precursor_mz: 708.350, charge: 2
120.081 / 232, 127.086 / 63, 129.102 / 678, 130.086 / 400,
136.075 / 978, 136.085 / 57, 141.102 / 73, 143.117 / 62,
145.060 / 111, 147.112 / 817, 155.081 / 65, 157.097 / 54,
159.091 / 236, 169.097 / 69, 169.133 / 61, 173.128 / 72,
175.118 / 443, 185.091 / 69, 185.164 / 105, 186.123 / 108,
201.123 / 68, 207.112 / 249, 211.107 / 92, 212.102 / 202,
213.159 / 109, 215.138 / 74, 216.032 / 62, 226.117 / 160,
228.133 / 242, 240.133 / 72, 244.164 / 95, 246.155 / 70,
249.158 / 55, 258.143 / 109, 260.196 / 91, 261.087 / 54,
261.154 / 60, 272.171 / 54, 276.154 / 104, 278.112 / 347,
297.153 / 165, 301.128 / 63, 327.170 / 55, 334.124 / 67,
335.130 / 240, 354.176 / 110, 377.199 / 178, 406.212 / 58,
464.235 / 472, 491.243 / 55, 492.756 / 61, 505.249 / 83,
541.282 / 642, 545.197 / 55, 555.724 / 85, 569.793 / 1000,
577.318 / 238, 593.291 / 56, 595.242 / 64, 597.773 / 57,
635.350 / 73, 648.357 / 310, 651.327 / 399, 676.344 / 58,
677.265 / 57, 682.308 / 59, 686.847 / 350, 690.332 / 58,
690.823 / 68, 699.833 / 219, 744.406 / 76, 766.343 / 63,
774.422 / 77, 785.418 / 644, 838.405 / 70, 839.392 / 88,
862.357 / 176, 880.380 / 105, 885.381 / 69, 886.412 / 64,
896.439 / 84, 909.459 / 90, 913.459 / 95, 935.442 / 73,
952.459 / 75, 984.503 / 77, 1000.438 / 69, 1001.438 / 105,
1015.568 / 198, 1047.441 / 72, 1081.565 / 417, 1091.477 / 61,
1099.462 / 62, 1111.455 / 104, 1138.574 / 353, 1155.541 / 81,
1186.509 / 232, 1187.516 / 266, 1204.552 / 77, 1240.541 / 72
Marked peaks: 127.086: internal-GP-28, 129.102: y1-18, 130.086: y1-17, 136.075: immonium Y, 141.102: internal-PA-28, 147.112: y1, 155.081: internal-GP, 169.097: internal-PA, 173.128: internal-IS-28, 201.123: internal-IS, 226.117: internal-GPA, 258.143: y2-18, 276.154: y2, 278.112: b2, 297.153: internal-PAQ, 335.130: b3, 354.176: internal-GPAQ, 377.199: y3, 464.235: y4, 492.756: y9^2, 505.249: internal-PAQHA, 541.282: y10^2, 569.793: y11^2, 577.318: y5, 648.357: y6, 651.327: y12^2, 699.833: parent-17^2, 785.418: y7, 839.392: b8, 896.439: y8-17, 913.459: y8, 935.442: b9-17, 952.459: b9, 984.503: y9, 1081.565: y10, 1138.574: y11
Leading candidate: [Carbamyl]-AYGPAQHAISTEK (good)
Modifications: carbamylation on the N-terminus
Chemical formula: C61H94N18O21
Theoretical neutral mass: 1414.6841 Da
Intensity explained: 60%
Neutral mass: 1414.685 Da
Stretches of unproven order: none

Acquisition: Organism: Homo sapiens. Sample conditions: run type: fraction series; strain: HEK293; material: cells; dose: 1 mg peptide; fraction: 03. Acquired with HCD fragmentation.